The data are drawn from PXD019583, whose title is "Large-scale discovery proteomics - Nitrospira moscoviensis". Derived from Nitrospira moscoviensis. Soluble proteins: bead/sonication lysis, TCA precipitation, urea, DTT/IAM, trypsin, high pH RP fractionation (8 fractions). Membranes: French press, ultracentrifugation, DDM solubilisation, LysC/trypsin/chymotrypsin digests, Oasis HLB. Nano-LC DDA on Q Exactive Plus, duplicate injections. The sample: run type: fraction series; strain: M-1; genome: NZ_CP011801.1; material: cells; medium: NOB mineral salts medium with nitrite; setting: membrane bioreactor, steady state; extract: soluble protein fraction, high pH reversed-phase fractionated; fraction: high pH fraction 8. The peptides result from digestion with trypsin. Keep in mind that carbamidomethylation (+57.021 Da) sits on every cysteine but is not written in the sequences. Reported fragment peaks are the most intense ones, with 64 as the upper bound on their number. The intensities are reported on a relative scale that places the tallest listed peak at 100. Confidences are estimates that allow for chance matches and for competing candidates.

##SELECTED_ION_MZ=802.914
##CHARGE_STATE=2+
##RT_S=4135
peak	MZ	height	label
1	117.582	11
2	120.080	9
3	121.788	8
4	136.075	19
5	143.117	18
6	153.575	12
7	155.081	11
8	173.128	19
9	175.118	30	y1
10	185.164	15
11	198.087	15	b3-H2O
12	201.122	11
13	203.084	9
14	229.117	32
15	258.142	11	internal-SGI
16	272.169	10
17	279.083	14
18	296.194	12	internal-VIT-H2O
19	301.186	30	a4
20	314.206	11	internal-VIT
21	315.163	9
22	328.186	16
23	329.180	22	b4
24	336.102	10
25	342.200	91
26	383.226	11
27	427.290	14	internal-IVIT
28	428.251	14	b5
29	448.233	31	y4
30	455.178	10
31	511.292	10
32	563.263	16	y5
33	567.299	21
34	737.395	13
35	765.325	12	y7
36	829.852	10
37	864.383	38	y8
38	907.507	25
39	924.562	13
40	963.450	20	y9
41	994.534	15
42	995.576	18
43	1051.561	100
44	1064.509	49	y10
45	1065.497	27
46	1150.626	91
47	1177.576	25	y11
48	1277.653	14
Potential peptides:
- ASGIVITVVSDDAAMR - secure
Mods: none
Formula: C67H117N19O24S
Cleavages seen: 9 of 15
Source protein: Putative 3-hydroxyisobutyrate dehydrogenase (NITMOv2_2331, A0A0K2GCR0)
Location: 61-76
Taxon: Nitrospira moscoviensis
Precursor neutral mass: 1603.813 Da
Residues whose order the peaks leave open: A1-I4, S10-D11, A13-M15
Probable co-eluting peptide: LDLIVGSGGILSHAPR (2+), giving b2 229.117, y2 272.169, b3 342.200, y5 567.299, y9 907.507, y10 994.534, y11 1051.561, y12 1150.626